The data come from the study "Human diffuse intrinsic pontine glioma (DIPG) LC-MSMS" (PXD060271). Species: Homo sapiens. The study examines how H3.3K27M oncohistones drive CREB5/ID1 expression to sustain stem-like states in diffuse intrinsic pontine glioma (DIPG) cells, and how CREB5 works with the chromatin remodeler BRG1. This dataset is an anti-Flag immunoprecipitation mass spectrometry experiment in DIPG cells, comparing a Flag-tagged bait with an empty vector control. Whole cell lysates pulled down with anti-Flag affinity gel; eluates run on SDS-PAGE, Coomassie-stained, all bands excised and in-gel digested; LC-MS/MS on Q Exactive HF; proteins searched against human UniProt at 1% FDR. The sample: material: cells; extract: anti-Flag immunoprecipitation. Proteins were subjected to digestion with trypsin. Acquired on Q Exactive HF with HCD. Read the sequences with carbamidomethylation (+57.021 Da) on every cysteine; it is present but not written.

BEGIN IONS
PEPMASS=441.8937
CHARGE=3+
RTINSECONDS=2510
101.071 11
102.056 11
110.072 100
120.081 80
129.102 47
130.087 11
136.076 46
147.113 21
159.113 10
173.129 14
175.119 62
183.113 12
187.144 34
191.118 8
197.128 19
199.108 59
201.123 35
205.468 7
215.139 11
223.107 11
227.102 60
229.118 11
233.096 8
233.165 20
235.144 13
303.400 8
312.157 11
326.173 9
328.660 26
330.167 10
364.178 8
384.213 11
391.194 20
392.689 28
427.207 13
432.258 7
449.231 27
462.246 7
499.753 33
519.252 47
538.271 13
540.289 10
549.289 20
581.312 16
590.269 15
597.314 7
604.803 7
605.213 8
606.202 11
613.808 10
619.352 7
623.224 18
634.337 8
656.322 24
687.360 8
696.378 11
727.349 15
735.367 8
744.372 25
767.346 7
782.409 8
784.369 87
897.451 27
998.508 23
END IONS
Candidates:
1) PEVTIGAHQTDR | almost certain
Theoretical neutral mass: 1322.6579 Da
Intensity explained: 63%
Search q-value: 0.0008
Organism: Homo sapiens
Neutral mass: 1322.659 Da
Termini: one end was not made by the enzyme
Peak identities:
ion	m/z
Q immonium	101.071
E immonium	102.056
H immonium	110.072
internal VT-CO	173.129
y1	175.119
internal VT-H2O	183.113
internal TI-CO	187.144
internal TI-H2O	197.128
a2	199.108
internal VT	201.123
internal TI	215.139
b2	227.102
internal EV	229.118
internal EVT-H2O	312.157
b3	326.173
y5++	328.660
internal EVT	330.167
y6++	364.178
y3	391.194
y7++	392.689
y8++	449.231
y9++	499.753
y4	519.252
y10-H2O++	540.289
y10++	549.289
y11-H2O++	604.803
y11++	613.808
y6	727.349
y7-NH3	767.346
y7	784.369
y8	897.451
y9	998.508